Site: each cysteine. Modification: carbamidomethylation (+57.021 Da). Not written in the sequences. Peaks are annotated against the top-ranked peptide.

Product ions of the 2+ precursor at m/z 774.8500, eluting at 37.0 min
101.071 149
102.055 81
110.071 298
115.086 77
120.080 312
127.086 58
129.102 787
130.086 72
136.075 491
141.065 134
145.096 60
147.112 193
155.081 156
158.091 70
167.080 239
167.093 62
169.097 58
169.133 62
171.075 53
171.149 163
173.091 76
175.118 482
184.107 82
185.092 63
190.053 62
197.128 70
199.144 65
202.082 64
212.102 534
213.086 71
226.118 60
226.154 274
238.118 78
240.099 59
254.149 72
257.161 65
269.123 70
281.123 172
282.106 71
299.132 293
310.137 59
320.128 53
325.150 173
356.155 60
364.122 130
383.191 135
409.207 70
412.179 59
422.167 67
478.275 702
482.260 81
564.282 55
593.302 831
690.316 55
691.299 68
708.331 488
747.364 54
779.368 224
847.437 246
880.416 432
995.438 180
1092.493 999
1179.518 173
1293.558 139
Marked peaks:
* 1092.493 = y10
* 593.302 = y5
* 478.275 = y4
* 212.102 = int. PN
* 708.331 = y6
* 175.118 = y1
* 880.416 = y8
* 120.080 = imm(F)
* 299.132 = int. PNS
* 167.080 = int. SP-18
* 779.368 = y7
* 995.438 = y9
* 1179.518 = y11
* 281.123 = int. PNS-18
* 155.081 = int. GP
* 1293.558 = y12
* 141.065 = b2-18
* 184.107 = int. PN-28
* 238.118 = b3-18
* 173.091 = int. TA
* 213.086 = int. PD
* 158.091 = y1-17
* 269.123 = int. GPN
* 691.299 = y6-17
* 257.161 = y2-17
* 202.082 = int. NS
* 185.092 = int. SP
* 145.096 = int. TA-28
* 356.155 = int. GPNS
* 127.086 = int. GP-28
* 690.316 = y6-18
Likeliest peptide: TGPNSPDTAN(deam)DGFVR - confident
Modifications: deamidation on N10 | Molecular formula: C64H97N19O26 | Calculated monoisotopic mass: 1547.6852 Da | Error: +0.1 ppm | Bonds covered: 10 of 14

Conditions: The biological source of the sample is Homo sapiens. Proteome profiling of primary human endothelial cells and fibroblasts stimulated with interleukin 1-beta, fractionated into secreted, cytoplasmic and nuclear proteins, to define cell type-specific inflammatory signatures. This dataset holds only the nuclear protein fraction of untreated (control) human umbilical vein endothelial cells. Sample details: strain: primary human umbilical vein endothelial cells (HUVEC); material: cells; extract: nuclear protein fraction; treatment: untreated control; method: Q Exactive, data-dependent label-free. Method used for fragmentation: HCD.